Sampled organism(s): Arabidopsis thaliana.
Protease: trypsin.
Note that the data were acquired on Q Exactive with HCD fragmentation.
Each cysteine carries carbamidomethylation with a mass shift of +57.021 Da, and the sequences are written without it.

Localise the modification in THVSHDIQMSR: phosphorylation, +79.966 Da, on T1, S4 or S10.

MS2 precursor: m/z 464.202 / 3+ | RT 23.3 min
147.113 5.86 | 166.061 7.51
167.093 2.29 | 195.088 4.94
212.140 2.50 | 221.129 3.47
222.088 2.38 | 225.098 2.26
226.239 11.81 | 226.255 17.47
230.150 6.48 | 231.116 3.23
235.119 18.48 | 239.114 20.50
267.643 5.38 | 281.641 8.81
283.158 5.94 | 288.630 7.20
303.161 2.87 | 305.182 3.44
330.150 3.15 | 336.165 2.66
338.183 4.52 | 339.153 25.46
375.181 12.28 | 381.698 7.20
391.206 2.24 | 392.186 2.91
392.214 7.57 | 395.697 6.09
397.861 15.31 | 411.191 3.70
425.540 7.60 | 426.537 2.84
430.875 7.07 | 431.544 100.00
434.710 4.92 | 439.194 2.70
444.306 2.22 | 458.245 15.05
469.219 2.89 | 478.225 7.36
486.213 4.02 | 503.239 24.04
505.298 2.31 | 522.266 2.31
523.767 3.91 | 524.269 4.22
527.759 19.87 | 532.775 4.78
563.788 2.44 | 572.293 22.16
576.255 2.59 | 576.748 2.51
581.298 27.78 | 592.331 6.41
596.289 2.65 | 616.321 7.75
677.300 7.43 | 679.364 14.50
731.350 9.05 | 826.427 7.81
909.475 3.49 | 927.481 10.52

The modification resides on S10; written in full, THVSHDIQMS(ph)R. Judged by b5^2 at 281.641, b6^2 at 339.153 and b6 at 677.300, the fit is to S10 and not to S4. When tested against b2 at 239.114, b5^2 at 281.641 and b6^2 at 339.153, the placement at S10 holds and the placement at T1 does not.

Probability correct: 0.99
What each peak is:
225.10: internal-SH
239.11: b2
281.64: b5^2
330.15: b6-H2O^2
338.18: b3
339.15: b6^2
375.18: y3-H3PO4
395.70: b7^2
431.54: precursor-H3PO4^3
434.71: y7-H3PO4^2
439.19: internal-VSHD
478.23: y8-H3PO4^2
503.24: y4-H3PO4
527.76: y9-H3PO4^2
576.75: y9^2
596.29: y10-H3PO4^2
616.32: y5-H3PO4
677.30: b6
731.35: y6-H3PO4
Probable co-eluting peptide: TKPHTFSSISGTK, charge 3, m/z 464.25; its peaks: y1 147.11, b2 230.15, y3 305.18, y4 392.21, y5 505.30, y6 592.33, y7 679.36, y8 826.43, y9 927.48